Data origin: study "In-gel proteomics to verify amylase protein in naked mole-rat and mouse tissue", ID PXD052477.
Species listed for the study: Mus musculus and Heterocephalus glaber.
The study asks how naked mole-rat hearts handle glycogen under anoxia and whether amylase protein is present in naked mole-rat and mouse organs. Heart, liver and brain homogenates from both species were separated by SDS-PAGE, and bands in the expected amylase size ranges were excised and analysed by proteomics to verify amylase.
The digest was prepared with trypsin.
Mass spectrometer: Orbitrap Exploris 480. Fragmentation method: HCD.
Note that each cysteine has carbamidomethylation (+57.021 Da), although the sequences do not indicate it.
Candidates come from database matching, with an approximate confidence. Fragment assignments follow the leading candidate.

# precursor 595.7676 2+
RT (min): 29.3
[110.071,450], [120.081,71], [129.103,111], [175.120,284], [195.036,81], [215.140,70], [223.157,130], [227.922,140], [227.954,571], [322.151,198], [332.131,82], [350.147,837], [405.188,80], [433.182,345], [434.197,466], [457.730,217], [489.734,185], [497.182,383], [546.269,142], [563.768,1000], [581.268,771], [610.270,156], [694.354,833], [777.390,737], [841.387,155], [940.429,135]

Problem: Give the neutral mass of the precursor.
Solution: 1189.521 Da, where the mass equals 2 times (m/z − 1.00728).

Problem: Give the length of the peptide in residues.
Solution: It contains 10 residues.

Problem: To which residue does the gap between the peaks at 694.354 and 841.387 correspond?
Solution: Taking the difference yields 147.033, in agreement with methionine (M) with oxidation, residue mass 147.035.

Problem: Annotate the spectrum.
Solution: 175.120 [y1 +R] | 434.197 [y4 +GSD] | 581.268 [y5 +F] | 694.354 [y6 +L] | 841.387 [y7 +M[Oxidation]] | 489.734 [y8 2+ +H] | 350.147 [b3 +[Gln->pyro-Glu]-QTH] | 497.182 [b4 +M[Oxidation]] | 610.270 [b5 +L] | 777.390 [y7-CH4SO] | 457.730 [y8-CH4SO 2+] | 332.131 [b3-H2O] | 433.182 [b4-CH4SO] | 546.269 [b5-CH4SO] | 322.151 [a3] | 563.768 [p-CH4SO 2+] | 110.071 [imm(H)] | 120.081 [imm(F)]

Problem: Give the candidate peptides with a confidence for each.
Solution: [Gln->pyro-Glu]-QTHM[Oxidation]LFGSDR (confidence 0.99)